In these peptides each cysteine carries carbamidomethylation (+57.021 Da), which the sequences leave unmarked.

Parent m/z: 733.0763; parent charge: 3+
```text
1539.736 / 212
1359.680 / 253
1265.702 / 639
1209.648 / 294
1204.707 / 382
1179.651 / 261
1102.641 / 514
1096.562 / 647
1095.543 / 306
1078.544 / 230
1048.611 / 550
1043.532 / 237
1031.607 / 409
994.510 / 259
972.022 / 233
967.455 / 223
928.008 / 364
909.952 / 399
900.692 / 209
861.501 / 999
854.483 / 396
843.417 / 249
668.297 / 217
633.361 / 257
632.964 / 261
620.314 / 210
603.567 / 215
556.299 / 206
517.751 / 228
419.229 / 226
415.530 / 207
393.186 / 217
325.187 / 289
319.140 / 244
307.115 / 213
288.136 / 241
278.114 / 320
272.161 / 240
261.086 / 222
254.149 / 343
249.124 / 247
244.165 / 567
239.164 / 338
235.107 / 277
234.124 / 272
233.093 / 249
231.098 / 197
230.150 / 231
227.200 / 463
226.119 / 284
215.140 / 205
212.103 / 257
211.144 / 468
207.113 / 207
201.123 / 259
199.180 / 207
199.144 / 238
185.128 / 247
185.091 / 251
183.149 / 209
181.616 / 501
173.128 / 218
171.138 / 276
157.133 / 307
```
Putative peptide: AALSFLTDIYAAVGETKVVTK
Est. probability: 90%
Runners-up: none
Modified residues: none | Chemical formula: C101H165N23O31 | Monoisotopic mass: 2196.2042 Da | Mass error: +1.3 ppm | Share of listed intensity explained: 26% | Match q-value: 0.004 | Organism: Drosophila melanogaster | Stretches of unproven order: A1-S4, L6-I9, A12-V13, G14-K21
Interpreted peaks:
* 861.501 = y8
* 1031.607 = y10
* 1102.641 = y11
* 1265.702 = y12
* 633.361 = y12 2+
* 854.483 = y16 2+
* 928.008 = y17 2+
* 230.150 = y2-H2O
* 215.140 = y4-NH3 2+
* 325.187 = b4-H2O
* 254.149 = int ALS-H2O
* 272.161 = int ALS
* 419.229 = int ALSF

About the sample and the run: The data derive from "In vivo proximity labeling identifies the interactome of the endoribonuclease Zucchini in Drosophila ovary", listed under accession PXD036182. Species: Drosophila melanogaster. Recorded for this sample: material: ovary; extract: streptavidin-enriched biotinylated peptides. The peptides come from proteins digested with trypsin. The instrument in this experiment was Orbitrap Eclipse; ions were fragmented by HCD.